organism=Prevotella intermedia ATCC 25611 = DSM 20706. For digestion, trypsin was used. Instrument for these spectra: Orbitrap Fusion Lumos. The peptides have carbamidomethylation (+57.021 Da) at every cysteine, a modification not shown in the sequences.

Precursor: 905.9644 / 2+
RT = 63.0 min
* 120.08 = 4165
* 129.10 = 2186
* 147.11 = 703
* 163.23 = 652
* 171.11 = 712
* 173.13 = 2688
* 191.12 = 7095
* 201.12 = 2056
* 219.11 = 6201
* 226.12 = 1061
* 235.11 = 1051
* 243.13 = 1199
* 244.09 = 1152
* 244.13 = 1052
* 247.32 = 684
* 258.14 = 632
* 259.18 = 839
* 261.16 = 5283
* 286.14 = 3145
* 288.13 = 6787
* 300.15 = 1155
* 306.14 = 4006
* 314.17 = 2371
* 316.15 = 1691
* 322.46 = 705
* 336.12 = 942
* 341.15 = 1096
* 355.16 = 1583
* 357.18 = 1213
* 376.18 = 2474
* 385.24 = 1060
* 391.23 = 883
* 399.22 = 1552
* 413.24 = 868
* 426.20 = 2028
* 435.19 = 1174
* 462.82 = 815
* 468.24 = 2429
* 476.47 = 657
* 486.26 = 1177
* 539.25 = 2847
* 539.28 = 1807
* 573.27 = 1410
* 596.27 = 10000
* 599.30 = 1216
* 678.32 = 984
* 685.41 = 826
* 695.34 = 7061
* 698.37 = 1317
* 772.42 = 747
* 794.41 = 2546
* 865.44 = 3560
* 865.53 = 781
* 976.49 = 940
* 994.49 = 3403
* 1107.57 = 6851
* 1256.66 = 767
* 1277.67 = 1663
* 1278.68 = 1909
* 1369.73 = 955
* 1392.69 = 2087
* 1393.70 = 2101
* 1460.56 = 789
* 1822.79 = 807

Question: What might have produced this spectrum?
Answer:
1. AFSIDGILEAVVGYDNK | 0.99

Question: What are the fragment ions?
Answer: y1 = 147.11, y2 = 261.16, y3 = 376.18, y4 = 539.25, y5 = 596.27, y6 = 695.34, y7 = 794.41, y8 = 865.44, y9 = 994.49, y10 = 1107.57, y12 = 1277.67, y13 = 1392.69, b2 = 219.11, b3 = 306.14, y1-H2O = 129.10, y2-NH3 = 244.13, b3-H2O = 288.13, b6-H2O = 573.27, a2 = 191.12, GI internal = 171.11, SI-CO internal = 173.13, SI internal = 201.12, FS internal = 235.11, LE internal = 243.13, IDG internal = 286.14, EAV internal = 300.15, LEA internal = 314.17, SID internal = 316.15, GYD internal = 336.12, IDGI internal = 399.22, GILE internal = 413.24, VGYD internal = 435.19, imm. F = 120.08, y12 iso1 = 1278.68, y13 iso1 = 1393.70